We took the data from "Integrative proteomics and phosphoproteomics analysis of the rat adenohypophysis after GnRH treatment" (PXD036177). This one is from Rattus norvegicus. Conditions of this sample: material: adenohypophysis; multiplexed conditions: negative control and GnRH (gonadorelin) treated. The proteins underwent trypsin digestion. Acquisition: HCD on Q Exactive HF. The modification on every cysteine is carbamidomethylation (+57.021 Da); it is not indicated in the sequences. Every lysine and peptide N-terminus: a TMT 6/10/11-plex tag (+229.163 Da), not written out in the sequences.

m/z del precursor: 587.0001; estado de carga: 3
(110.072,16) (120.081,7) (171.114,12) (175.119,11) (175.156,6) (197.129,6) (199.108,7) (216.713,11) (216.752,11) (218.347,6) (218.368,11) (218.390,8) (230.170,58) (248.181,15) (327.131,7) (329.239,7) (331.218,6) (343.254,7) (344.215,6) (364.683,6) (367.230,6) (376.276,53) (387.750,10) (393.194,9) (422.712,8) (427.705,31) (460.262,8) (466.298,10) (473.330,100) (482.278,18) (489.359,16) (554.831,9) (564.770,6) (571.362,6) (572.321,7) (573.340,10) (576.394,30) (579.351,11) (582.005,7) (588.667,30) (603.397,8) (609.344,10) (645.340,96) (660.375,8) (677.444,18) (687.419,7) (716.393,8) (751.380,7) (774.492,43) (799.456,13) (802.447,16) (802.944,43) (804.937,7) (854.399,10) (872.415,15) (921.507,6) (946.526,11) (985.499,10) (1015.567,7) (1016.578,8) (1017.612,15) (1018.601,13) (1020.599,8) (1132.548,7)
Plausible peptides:
1. HVM[Oxidation]DGSLPTSLK (high)
Modifications: oxidation on M3
Precursor mass error: +1.9 ppm
Share of listed intensity explained: 34%
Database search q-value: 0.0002
Stretches of unproven order: M3-D4
Peaks accounted for:
376.276: y1
489.359: y2
576.394: y3
677.444: y4
774.492: y5
387.750: y5^2
367.230: b1
466.298: b2
364.683: b4^2
393.194: b5^2
872.415: b6
985.499: b7
854.399: b6-H2O
427.705: b6-H2O^2
110.072: immonium H
230.170: intact tag